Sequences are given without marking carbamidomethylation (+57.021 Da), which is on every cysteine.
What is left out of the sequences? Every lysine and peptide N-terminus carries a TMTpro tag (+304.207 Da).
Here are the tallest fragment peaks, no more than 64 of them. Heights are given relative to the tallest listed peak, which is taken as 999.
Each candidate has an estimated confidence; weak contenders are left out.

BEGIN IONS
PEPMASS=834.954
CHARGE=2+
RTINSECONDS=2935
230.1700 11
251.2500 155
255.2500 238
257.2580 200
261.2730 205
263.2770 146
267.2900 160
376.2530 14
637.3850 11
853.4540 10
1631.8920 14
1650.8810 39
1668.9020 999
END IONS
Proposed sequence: AGPSAQSEGEK [probable]
Mods: only the fixed ones; Theoretical neutral mass: 1667.8976 Da; Matched intensity: 47%; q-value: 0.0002; Measured neutral mass: 1667.893 Da; Order not shown by the fragments: G2-Q6, S7-E8, G9-K11
Matched peaks: 1668.9020 (precursor), 376.2530 (b(1)), 637.3850 (y(3)), 853.4540 (y(5))

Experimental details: Taxon: Cricetulus griseus. Conditions of this sample: run type: fraction series; strain: CHO-K1 GS; material: cells; extract: tryptic peptides, high pH reversed-phase fraction; fraction: fraction 2. Protease for the digest: trypsin. The peptides were measured on timsTOF Pro.